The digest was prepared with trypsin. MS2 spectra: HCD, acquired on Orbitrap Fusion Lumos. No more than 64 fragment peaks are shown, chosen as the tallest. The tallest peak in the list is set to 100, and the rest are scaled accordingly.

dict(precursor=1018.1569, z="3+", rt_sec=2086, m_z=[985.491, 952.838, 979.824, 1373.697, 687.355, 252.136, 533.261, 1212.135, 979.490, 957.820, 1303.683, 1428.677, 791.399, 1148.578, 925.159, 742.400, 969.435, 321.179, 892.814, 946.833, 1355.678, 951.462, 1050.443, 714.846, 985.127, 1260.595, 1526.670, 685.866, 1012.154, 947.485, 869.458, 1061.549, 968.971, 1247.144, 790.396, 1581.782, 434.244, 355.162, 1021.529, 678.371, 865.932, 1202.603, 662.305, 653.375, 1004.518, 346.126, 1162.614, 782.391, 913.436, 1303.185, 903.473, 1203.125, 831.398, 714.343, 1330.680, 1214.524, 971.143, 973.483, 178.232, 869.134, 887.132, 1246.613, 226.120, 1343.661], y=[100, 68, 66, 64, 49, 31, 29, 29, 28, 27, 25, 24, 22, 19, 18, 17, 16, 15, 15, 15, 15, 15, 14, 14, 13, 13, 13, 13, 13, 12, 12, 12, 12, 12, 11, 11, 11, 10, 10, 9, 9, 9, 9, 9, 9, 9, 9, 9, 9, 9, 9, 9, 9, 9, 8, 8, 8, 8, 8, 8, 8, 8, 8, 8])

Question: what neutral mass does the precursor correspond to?
It comes to 3051.449 Da, via (m/z − 1.00728) × 3.

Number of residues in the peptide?
The peptide has 27 residues.

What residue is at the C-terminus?
Residue: lysine (K).

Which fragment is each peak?
- 321.18: y(3)
- 533.26: y(5)
- 662.31: y(6)
- 790.40: y(7)
- 903.47: y(8)
- 1004.52: y(9)
- 1061.55: y(10)
- 1148.58: y(11)
- 1373.70: y(13)
- 687.36: y(13)++
- 865.93: y(16)++
- 1021.53: y(19)++
- 1212.14: y(22)++
- 957.82: y(26)+++
- 1260.60: b(22)++
- 1355.68: y(13)-H2O
- 1203.13: y(22)-H2O++
- 1303.19: y(24)-H3PO4++
- 1343.66: y(24)-NH3++
- 252.14: b(3)-H3PO4
- 913.44: b(8)-H3PO4
- 1581.78: b(14)-H3PO4
- 791.40: b(14)-H3PO4++
- 985.49: parent-H3PO4+++
- 1012.15: parent-H2O+++
- 226.12: internal PQ
- 1303.68: y(24)-H3PO4++ iso1

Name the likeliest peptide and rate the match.
1) T[+79.9663]PALS[+79.9663]PQRPLTTQQPQSGTLKEPDSSK [very strong, 99%]